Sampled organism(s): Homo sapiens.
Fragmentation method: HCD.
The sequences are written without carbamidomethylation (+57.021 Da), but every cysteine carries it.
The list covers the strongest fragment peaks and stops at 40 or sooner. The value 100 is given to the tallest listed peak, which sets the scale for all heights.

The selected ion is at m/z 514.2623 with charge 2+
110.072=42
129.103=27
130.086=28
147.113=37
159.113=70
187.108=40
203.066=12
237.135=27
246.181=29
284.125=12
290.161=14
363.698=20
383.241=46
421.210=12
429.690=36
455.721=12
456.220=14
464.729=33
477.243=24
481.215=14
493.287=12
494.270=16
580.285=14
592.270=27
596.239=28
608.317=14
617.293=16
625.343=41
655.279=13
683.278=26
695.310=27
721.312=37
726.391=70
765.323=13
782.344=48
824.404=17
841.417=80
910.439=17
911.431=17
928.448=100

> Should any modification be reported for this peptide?
No, there is none to report.

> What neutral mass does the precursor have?
It is 1026.510 Da, since (m/z − 1.00728) × 2 gives that value.

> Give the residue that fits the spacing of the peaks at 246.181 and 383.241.
The observed gap, 137.060, agrees with the residue mass of histidine (H), 137.059.

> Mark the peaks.
y1	147.113
y2	246.181
y3	383.241
y5	625.343
y6	726.391
y6^2	363.698
y7	841.417
y7^2	421.210
y8	928.448
y8^2	464.729
b2	187.108
b7	782.344
y1-H2O	129.103
y1-NH3	130.086
y4-H2O	493.287
y4-NH3	494.270
y5-NH3	608.317
y8-H2O	910.439
y8-NH3	911.431
y8-H2O^2	455.721
y8-NH3^2	456.220
b3-H2O	284.125
b7-NH3	765.323
a2	159.113
int. SD	203.066
int. HV	237.135
int. TNQH	481.215
immonium H	110.072

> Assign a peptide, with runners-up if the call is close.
{"VSDTNQHVK": "99%"}

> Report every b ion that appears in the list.
b2 and b7.

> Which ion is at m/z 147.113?
The signal at m/z 147.113 is annotated y1: the last residue (K), charge 1+.

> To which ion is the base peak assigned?
The signal at m/z 928.448 is annotated y8: the last 8 residues (SDTNQHVK), charge 1+.

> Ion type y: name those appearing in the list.
y1, y2, y3, y5, y6, y7 and y8.